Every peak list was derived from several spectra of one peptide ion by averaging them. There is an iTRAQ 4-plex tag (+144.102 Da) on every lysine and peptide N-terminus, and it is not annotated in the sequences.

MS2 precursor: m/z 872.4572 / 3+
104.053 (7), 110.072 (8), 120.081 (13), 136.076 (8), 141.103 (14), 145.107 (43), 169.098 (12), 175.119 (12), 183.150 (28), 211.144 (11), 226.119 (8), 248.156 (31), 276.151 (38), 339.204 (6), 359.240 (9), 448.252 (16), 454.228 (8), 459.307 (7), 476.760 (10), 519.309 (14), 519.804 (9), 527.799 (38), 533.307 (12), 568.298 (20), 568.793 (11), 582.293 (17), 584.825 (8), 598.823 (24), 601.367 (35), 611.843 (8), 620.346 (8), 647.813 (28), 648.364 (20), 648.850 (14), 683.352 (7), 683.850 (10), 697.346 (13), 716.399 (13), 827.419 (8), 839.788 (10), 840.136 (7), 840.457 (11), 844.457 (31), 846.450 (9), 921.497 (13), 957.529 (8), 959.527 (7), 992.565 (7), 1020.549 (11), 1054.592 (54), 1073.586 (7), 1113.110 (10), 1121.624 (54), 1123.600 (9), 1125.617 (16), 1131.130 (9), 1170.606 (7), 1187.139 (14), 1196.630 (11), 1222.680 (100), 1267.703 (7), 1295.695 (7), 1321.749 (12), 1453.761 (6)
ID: MPPSRLS[Phospho]GIMVPAPIQDLEALR (uncertain, 60%); else MPPS[Phospho]RLSGIMVPAPIQDLEALR (uncertain, 40%)
The doubt is over which residue is modified.
From protein: Ataxin-10 (Atxn10, P28658); Organism: Mus musculus
Peak annotations under the best match: 175.119 is y1, 359.240 is y3, 601.367 is y5, 716.399 is y6, 844.457 is y7, 957.529 is y8, 1054.592 is y9, 527.799 is y9++, 1125.617 is y10, 1222.680 is y11, 611.843 is y11++, 1321.749 is y12, 1170.606 is y21++, 276.151 is b1, 582.293 is b9++, 647.813 is b10++, 697.346 is b11++, 827.419 is y7-NH3, 1121.624 is y21-H3PO4++, 448.252 is b7-H3PO4++, 476.760 is b8-H3PO4++, 533.307 is b9-H3PO4++, 1196.630 is b10-H3PO4, 598.823 is b10-H3PO4++, 1295.695 is b11-H3PO4, 648.364 is b11-H3PO4++, 248.156 is a1, 141.103 is PA-CO internal, 169.098 is PA internal, 183.150 is PI-CO internal, 211.144 is PI internal, 339.204 is PIQ internal, 454.228 is PIQD internal, 104.053 is M immonium, 145.107 is whole tag

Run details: The sample was taken from Mus musculus. Which fragmentation method? HCD.